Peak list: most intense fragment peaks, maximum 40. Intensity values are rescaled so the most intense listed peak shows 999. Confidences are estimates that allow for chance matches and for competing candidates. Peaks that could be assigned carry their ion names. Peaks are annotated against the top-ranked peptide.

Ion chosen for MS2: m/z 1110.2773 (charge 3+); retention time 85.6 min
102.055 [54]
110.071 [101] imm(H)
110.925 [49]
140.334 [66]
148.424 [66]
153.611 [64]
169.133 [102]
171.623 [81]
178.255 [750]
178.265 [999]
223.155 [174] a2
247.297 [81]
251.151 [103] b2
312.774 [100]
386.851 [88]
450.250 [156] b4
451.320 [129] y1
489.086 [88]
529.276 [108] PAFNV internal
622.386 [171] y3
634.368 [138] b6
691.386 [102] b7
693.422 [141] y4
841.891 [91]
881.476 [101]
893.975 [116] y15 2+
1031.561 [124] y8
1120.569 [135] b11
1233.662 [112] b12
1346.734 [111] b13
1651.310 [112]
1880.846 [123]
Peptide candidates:
1. HIAQLAGNSDLILPVPAFNVINGGSHAGNK(+304.21) (confidence 90%)
Share of listed intensity explained: 39%
Bond coverage: 12 of 29
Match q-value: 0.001
Protein: Gamma-enolase (Eno2, P17183)
Position in protein: 133-162
Organism: Mus musculus
Precursor neutral mass: 3327.810 Da

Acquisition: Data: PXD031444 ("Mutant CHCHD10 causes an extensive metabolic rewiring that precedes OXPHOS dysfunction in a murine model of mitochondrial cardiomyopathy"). The sample was sourced from Mus musculus. The sample: material: heart. The protease here was trypsin. For these measurements the instrument was Orbitrap Fusion Lumos and fragmentation was done by HCD.